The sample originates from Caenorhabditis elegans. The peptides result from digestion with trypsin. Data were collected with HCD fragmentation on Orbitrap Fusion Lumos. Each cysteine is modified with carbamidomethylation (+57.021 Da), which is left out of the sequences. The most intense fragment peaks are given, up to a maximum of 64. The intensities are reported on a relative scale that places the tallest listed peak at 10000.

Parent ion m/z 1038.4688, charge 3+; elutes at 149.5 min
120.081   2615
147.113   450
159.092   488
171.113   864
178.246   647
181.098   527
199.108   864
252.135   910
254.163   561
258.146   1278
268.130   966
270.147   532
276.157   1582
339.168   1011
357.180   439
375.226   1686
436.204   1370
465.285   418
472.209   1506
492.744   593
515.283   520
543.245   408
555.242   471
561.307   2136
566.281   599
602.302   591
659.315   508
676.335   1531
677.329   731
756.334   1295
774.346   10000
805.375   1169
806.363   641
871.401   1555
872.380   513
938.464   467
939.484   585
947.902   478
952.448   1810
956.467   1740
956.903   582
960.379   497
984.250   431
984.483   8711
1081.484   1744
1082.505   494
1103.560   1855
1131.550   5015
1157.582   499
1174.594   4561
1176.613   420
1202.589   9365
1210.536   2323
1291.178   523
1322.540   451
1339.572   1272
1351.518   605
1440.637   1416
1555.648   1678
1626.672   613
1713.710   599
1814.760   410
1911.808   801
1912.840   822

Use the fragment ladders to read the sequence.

The neutral mass of the precursor (m/z 1038.4688, 3+) is 3112.385 Da.

y ladder (C-terminus first), start = water + proton (19.018):
y1 147.113: +128.095 = K
y2 276.157: +129.044 = E
y3 375.226: +99.069 = V
y4 561.307: +186.081 = W
y5 676.335: +115.028 = D
y6 805.375: +129.040 = E
y7 952.448: +147.073 = F
y8 1081.484: +129.036 = E
y9 1210.536: +129.052 = E
y10 1339.572: +129.036 = E
y11 1440.637: +101.065 = T
y12 1555.648: +115.011 = D
y13 1626.672: +71.024 = A
y14 1713.710: +87.038 = S
y15 1814.760: +101.050 = T
y16 1911.808: +97.048 = P
From the final y ion to the whole peptide (MH+): 1201.58 = a gap of unknown composition

b series, read from the N-terminus, beginning at a proton (1.007):
b2 254.163: +253.156 = a gap (could be P + R, in either order)
b? 659.315: +405.152 = a gap of unknown composition
b? 774.346: +115.031 = D
b? 871.401: +97.055 = P
b? 984.483: +113.082 = L/I
b? 1131.550: +147.067 = F
b? 1202.589: +71.039 = A

Putting the steps together: [253.156 Da][405.152 Da]DPLFAPTSADTEEEFEDWVEK. This is not a full sequence. Leu and Ile weigh the same, so both are written L.

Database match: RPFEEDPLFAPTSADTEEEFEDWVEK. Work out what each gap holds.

- RP: calculated 253.154, observed 253.156
- FEE: calculated 405.154, observed 405.152
Calculated mass 3112.383 Da; observed 3112.385 Da.

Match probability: 0.99
Explained peaks: Imm-F (120.081), y1 (147.113), Imm-W (159.092), internal PT-CO (171.113), internal PT-H2O (181.098), internal PT (199.108), internal APT-H2O (252.135), b2 (254.163), y2-H2O (258.146), internal APT (270.147), y2 (276.157), internal APTS (357.180), y3 (375.226), b7 2+ (436.204), internal PTSAD (472.209), b8 2+ (492.744), y4 (561.307), b9 2+ (566.281), b5 (659.315), y5 (676.335), b6-H2O (756.334), b6 (774.346), y6 (805.375), b7 (871.401), y16-NH3 2+ (947.902), y7 (952.448), b8 (984.483), y8 (1081.484), a9 (1103.560), b9 (1131.550), a10 (1174.594), b10 (1202.589), y9 (1210.536), y10-NH3 (1322.540), y10 (1339.572), y11 (1440.637), y12 (1555.648), y13 (1626.672), y14 (1713.710), y15 (1814.760), y16 (1911.808)